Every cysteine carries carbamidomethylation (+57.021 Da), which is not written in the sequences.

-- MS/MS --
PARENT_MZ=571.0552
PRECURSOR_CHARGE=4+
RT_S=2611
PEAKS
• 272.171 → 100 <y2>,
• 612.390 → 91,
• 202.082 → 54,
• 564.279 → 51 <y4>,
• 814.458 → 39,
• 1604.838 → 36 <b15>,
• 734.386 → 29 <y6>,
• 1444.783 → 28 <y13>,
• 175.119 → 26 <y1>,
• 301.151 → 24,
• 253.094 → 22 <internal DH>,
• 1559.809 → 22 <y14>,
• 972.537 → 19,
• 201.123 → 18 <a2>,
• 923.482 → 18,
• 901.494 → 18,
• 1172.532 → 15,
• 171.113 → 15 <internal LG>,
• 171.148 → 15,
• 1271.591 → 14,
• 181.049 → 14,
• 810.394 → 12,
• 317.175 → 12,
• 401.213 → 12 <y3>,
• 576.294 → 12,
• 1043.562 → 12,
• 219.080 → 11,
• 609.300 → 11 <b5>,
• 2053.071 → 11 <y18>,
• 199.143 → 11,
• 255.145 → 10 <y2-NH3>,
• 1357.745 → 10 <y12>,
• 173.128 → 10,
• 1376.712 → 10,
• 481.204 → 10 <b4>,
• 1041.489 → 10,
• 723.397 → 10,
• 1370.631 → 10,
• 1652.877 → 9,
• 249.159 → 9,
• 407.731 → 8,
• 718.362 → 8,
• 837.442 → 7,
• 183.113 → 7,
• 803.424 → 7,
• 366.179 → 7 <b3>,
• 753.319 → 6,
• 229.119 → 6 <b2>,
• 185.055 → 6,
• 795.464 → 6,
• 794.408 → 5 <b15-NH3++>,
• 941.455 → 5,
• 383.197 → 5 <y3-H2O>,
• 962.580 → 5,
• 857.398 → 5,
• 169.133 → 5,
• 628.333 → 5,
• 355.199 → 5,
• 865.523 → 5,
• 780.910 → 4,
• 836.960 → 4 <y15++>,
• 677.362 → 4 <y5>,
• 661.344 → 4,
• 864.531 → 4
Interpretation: LDHDKLDSSARPVLGLYEPR (99%)
Chemical formula: C100H161N29O32 | Explained intensity: 44% | Cleavages seen: 13 of 19 | Residues whose order the peaks leave open: L1-D2, S9-L14

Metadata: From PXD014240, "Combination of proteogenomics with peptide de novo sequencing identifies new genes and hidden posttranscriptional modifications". This one is from Sordaria macrospora. Sample details: strain: R19027 (wild type); genotype: wild type; genome: PRJNA391581; material: mycelium; time: 7 days; medium: BMM liquid medium; method: trypsin digestion, pH 8. Enzyme used for proteolysis: trypsin.